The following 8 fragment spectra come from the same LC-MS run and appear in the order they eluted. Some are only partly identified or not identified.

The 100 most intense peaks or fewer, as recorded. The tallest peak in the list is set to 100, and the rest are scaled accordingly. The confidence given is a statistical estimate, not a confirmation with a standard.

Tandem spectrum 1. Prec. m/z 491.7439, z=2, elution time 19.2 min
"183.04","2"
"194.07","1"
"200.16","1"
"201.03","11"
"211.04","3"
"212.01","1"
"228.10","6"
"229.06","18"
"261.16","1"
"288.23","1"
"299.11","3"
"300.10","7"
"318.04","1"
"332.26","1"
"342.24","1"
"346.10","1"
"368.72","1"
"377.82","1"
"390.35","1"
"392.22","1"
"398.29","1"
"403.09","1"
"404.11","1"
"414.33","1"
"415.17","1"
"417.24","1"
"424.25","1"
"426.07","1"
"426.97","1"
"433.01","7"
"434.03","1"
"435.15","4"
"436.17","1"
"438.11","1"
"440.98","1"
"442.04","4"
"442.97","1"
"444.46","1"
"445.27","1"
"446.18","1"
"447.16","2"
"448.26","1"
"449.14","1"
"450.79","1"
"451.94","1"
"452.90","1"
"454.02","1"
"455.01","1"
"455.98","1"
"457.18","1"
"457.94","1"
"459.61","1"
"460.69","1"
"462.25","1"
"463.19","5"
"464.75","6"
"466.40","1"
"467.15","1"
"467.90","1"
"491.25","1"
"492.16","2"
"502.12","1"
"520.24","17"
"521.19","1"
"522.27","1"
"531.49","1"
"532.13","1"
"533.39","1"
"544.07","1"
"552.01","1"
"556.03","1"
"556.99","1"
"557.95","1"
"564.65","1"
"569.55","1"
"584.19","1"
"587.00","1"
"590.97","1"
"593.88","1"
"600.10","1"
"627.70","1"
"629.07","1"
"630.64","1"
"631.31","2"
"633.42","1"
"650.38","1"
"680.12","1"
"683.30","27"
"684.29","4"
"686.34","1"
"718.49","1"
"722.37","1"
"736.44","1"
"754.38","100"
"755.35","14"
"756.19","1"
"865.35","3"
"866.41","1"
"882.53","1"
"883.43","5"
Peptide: VQ[+0.9840]AYSTAGGK, near certain
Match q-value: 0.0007; Precursor neutral mass: 981.473 Da; Order not fixed by the main ion series: S5-K10
What each peak is: y6 520.24, y7 683.30, y8 754.38, y9 883.43, y9++ 442.04, b2 229.06, b3 300.10, b4 463.19, y9-H2O 865.35, b2-H2O 211.04, a2 201.03, a4 435.15, y6 M+1 521.19, y7 M+1 684.29, y8 M+1 755.35, y9-H2O M+1 866.41

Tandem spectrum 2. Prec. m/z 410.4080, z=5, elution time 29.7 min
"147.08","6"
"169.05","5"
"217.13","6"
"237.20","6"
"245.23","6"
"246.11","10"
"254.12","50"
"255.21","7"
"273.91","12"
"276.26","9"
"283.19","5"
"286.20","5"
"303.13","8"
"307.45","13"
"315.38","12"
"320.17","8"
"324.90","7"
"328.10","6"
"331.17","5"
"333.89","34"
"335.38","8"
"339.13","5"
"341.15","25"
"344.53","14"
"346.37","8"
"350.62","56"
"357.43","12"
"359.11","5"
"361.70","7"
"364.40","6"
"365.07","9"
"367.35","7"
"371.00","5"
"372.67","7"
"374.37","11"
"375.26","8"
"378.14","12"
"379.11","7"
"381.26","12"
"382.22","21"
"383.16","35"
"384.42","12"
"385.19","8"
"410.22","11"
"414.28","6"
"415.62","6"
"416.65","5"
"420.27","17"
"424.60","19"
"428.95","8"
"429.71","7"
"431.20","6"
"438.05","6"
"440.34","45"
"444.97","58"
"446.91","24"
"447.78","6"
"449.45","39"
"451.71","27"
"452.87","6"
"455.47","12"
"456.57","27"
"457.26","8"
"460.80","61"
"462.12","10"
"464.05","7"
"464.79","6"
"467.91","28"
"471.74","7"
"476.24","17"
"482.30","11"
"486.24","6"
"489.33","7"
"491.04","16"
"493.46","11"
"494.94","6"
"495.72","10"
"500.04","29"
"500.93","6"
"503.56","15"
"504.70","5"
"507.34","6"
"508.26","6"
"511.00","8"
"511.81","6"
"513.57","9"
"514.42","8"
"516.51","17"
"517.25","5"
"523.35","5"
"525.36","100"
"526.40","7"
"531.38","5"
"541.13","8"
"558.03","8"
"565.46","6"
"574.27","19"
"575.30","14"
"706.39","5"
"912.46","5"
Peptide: RPHRPFEEPTGN[+0.9840]M[+15.9949]VHVK, very likely
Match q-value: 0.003; Precursor neutral mass: 2047.004 Da; Order not fixed by the main ion series: R1-P2, H3-E7, T10-N12
What each peak is: y1 147.08, y2 246.11, y3 383.16, y4 482.30, y5++ 315.38, y8++ 451.71, y9+++ 333.89, b2 254.12, b7++ 460.80, b8++ 525.36, b8+++ 350.62, b9++ 574.27

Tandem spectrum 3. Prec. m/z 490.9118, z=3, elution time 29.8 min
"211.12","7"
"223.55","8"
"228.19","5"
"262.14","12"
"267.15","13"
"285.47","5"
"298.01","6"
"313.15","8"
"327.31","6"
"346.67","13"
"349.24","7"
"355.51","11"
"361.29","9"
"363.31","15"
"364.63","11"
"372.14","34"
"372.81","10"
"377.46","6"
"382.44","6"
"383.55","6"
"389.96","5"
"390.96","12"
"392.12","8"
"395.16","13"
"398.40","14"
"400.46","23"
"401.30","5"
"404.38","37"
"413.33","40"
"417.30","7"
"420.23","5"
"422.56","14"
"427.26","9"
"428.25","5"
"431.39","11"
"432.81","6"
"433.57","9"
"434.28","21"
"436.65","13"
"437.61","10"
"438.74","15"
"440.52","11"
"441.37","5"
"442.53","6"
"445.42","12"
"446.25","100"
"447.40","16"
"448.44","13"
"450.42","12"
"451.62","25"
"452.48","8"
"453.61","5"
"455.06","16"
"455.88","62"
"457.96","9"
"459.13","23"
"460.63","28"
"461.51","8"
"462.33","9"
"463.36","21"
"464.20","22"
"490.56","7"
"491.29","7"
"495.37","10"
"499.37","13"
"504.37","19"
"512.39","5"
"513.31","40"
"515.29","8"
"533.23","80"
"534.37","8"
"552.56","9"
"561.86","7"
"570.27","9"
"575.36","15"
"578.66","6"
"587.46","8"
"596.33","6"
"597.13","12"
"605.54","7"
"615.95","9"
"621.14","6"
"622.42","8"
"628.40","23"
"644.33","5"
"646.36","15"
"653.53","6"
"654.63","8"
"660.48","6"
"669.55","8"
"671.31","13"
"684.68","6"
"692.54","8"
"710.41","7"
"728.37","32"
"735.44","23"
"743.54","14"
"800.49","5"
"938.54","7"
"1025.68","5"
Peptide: SSQLD[-18.0106]SGAPLSPSSR, long shot; SS[-18.0106]QLDSGAPLSPSSR, long shot; S[-18.0106]SQLDSGAPLSPSSR, long shot; SSQLDS[-18.0106]GAPLSPSSR, long shot
The site of the modification is ambiguous.
Precursor neutral mass: 1469.714 Da
What each peak is, taking the likeliest candidate: y2 262.14, y3 349.24, y4 446.25, y5 533.23, y5++ 267.15, y6 646.36, y7 743.54, y7++ 372.14, y14++ 692.54, b8 728.37, b8++ 364.63, b9++ 413.33, b10 938.54, b12++ 561.86, y5-H2O 515.29, y6-H2O 628.40, b9-H2O++ 404.38, b13-H2O++ 596.33, b5 or b11++ 513.31, y4 M+1 447.40, y5 M+1 534.37

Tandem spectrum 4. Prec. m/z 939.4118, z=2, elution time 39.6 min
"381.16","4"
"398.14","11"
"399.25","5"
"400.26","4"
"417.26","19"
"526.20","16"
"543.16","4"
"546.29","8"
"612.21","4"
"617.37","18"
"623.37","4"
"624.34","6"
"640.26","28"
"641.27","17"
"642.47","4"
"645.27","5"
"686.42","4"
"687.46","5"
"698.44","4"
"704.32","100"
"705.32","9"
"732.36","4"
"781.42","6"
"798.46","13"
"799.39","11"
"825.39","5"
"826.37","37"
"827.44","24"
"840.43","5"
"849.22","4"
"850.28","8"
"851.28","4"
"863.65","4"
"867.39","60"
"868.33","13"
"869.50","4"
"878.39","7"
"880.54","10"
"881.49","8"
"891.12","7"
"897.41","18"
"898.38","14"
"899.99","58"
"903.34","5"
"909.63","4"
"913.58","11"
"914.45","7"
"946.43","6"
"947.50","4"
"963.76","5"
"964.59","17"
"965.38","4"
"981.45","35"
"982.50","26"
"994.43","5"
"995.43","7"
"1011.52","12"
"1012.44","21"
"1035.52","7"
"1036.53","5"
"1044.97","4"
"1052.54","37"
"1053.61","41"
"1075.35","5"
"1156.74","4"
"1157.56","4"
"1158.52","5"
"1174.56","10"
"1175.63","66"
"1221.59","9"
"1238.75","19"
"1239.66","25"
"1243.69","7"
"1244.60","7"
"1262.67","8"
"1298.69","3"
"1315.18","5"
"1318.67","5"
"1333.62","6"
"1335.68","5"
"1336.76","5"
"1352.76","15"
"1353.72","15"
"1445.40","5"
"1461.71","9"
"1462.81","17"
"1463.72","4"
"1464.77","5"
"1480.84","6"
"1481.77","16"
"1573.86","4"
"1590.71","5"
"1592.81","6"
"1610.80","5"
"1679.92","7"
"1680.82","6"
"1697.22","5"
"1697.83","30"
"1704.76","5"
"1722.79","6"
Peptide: QASE[-18.0106]QNWANYSAEQNR, toss-up; QAS[-18.0106]EQNWANYSAEQNR, long shot
The site of the modification is ambiguous.
Precursor neutral mass: 1876.809 Da
What each peak is, taking the likeliest candidate: y3 417.26, y4 546.29, y5 617.37, y6 704.32, y7 867.39, y8 981.45, y9 1052.54, y10 1238.75, y11 1352.76, b4 398.14, b5 526.20, b6 640.26, b7 826.37, b8 897.41, b9 1011.52, b10 1174.56, b13 1461.71, y6-H2O 686.42, y9-NH3 1035.52, y10-NH3 1221.59, y11-NH3 1335.68, b4-NH3 381.16, b6-NH3 623.37, b9-NH3 994.43, b10-NH3 1157.56, b11-NH3 1244.60, a6 612.21, a7 798.46, y6 M+1 705.32, b7 M+1 827.44, y7 M+1 868.33, b8 M+1 898.38, y8 M+1 982.50, y9-NH3 M+1 1036.53, y11-NH3 M+1 1336.76, y11 M+1 1353.72

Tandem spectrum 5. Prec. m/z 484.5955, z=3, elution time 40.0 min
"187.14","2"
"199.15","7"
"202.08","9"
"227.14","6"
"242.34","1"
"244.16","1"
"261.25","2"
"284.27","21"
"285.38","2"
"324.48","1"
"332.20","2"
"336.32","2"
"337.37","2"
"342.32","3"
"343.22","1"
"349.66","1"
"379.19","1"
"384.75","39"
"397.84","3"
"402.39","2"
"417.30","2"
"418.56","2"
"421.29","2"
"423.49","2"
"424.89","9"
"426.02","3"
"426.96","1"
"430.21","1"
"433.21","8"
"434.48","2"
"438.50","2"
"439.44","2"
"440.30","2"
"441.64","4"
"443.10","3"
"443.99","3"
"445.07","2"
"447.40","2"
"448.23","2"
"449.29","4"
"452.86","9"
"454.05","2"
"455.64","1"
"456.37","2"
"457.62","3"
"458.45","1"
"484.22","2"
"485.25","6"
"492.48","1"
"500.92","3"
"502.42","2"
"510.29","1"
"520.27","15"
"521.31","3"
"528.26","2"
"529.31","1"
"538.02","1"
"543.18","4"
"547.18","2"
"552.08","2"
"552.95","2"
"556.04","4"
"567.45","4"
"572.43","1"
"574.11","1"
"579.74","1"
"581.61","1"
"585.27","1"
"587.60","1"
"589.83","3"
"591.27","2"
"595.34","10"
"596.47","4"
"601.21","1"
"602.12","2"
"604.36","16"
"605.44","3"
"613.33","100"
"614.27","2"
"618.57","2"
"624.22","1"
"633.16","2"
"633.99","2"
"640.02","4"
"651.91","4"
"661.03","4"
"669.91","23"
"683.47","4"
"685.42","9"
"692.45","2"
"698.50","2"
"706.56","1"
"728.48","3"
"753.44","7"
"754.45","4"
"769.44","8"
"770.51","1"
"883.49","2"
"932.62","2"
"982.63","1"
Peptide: LLDKVQ[+0.9840]AYSTAGGK, very likely
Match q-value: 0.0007; Precursor neutral mass: 1450.765 Da; Order not fixed by the main ion series: D3-A7, T10-K14
What each peak is: y5 433.21, y6 520.27, y7 683.47, y12++ 613.33, y13++ 669.91, b2 227.14, b7 769.44, b7++ 384.75, b8 932.62, y12-H2O++ 604.36, a2 199.15, y6 M+1 521.31, b7 M+1 770.51

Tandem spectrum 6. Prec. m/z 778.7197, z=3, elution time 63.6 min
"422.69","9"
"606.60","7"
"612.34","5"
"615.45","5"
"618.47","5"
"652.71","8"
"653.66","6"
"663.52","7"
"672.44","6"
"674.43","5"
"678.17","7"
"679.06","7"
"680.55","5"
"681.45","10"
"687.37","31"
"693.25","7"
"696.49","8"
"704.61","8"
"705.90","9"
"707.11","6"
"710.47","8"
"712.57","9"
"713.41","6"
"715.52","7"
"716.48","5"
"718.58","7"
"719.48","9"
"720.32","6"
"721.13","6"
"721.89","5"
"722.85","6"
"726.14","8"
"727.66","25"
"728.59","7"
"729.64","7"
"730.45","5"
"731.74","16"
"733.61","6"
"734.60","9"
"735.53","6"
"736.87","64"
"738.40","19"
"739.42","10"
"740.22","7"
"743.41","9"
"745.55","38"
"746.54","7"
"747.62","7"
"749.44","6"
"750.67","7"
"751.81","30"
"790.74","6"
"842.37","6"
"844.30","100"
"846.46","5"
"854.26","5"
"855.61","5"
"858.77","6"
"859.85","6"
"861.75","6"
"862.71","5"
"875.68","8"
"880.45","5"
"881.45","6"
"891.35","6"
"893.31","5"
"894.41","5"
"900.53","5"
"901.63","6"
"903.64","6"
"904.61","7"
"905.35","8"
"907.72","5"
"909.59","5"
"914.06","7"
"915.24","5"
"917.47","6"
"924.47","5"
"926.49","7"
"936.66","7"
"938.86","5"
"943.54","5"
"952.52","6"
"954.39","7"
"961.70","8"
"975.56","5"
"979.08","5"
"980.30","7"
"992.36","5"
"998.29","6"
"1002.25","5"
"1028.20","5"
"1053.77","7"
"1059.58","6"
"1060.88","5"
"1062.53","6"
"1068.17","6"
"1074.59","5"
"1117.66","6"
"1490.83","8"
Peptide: no peptide assigned
Precursor neutral mass: 2333.137 Da

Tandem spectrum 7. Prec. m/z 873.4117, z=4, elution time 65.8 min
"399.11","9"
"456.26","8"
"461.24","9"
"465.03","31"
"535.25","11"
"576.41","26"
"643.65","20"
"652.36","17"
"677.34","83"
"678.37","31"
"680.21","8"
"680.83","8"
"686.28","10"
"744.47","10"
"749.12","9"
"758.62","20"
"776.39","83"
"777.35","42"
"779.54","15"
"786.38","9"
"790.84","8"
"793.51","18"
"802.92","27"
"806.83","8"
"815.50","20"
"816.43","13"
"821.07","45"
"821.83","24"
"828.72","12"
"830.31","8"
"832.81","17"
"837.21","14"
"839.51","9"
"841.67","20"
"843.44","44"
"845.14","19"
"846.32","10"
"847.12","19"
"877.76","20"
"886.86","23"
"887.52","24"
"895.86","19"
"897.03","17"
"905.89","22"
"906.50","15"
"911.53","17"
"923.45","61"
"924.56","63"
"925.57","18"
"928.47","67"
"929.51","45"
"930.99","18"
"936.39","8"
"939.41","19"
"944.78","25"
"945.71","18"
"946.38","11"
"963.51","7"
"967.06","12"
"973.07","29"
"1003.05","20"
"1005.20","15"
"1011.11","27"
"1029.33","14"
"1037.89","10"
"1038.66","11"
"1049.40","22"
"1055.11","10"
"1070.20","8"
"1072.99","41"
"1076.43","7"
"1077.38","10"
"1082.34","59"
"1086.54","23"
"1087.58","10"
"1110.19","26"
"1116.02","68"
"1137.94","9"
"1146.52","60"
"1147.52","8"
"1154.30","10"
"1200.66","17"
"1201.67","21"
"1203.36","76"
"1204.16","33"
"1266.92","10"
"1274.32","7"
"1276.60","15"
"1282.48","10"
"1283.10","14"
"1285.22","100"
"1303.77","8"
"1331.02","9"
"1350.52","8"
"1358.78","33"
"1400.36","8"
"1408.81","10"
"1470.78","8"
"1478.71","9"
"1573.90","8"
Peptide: [+27.9949]-HHIHYVIPYDGDQSVVDASENYFVTDNVTK, likely
Precursor neutral mass: 3489.618 Da
What each peak is: y4 461.24, y5 576.41, y6 677.34, y7 776.39, y8 923.45, y9 1086.54, y10 1200.66, y13++ 744.47, b6 815.50, b7 928.47, b7++ 465.03, b10++ 652.36, b11++ 680.83, b15++ 895.86, b18++ 1037.89, b20++ 1146.52, b21++ 1203.36, y13-NH3 1470.78, b4-H2O 535.25, y17++ or b16++ 944.78, y6 M+1 678.37, y7 M+1 777.35, b6 M+1 816.43, b7 M+1 929.51, y9 M+1 1087.58

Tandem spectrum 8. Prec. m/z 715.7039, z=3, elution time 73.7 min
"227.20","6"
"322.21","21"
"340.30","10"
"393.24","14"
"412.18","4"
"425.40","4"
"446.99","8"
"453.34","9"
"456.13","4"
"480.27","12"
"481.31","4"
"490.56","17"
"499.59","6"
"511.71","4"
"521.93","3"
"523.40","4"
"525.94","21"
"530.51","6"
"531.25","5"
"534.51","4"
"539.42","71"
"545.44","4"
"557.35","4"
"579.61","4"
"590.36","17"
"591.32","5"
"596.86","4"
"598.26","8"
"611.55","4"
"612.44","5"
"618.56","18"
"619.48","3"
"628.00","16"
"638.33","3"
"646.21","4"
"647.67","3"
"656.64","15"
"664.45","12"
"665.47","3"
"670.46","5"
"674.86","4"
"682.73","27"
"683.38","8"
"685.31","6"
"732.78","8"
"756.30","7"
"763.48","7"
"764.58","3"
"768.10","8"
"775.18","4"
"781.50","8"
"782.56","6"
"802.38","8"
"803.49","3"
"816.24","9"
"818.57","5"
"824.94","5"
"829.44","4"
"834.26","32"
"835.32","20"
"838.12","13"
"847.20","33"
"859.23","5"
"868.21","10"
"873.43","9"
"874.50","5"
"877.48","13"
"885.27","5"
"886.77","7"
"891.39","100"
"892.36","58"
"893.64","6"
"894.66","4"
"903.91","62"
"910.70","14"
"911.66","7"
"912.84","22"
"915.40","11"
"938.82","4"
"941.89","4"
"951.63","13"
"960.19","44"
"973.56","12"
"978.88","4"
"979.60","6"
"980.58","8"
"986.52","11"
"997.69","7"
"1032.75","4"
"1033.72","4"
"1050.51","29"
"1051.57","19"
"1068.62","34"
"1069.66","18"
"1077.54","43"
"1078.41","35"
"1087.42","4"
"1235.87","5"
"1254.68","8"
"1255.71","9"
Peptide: ILLLGTAVESAWGDE[-18.0106]QSAFR, toss-up; ILLLGTAVESAWGD[-18.0106]EQSAFR, toss-up
The site of the modification is ambiguous.
Precursor neutral mass: 2144.090 Da
What each peak is, taking the likeliest candidate: y2 322.21, y3 393.24, y4 480.27, y7 834.26, y8 891.39, y9 1077.54, y9++ 539.42, y11++ 618.56, y12++ 682.73, y15++ 818.57, y16++ 847.20, y17++ 903.91, y18++ 960.19, b2 227.20, b3 340.30, b4 453.34, b6 611.55, b8 781.50, b9 910.70, b10 997.69, b11 1068.62, b12 1254.68, b12++ 628.00, b13++ 656.64, b18++ 912.84, y5-H2O 590.36, y8-H2O 873.43, y16-H2O++ 838.12, b7-H2O 664.45, b8-H2O 763.48, b10-H2O 979.60, b10-H2O++ 490.56, b11-H2O++ 525.94, b17-H2O++ 868.21, y4 M+1 481.31, b7-H2O M+1 665.47, b8-H2O M+1 764.58, y7 M+1 835.32, y8-H2O M+1 874.50, y8 M+1 892.36, b9 M+1 911.66, b11 M+1 1069.66, y9 M+1 1078.41

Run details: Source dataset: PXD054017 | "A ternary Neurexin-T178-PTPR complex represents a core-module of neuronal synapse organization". The study covers Mus musculus and Rattus norvegicus. Recorded for this sample: material: brain membrane fraction; treatment: affinity purification with anti-NXPH3; method: Orbitrap Elite, CID top10. Cleavage enzyme: trypsin. Fragment ions were generated by CID. Fragment tolerance: 0.5 m/z.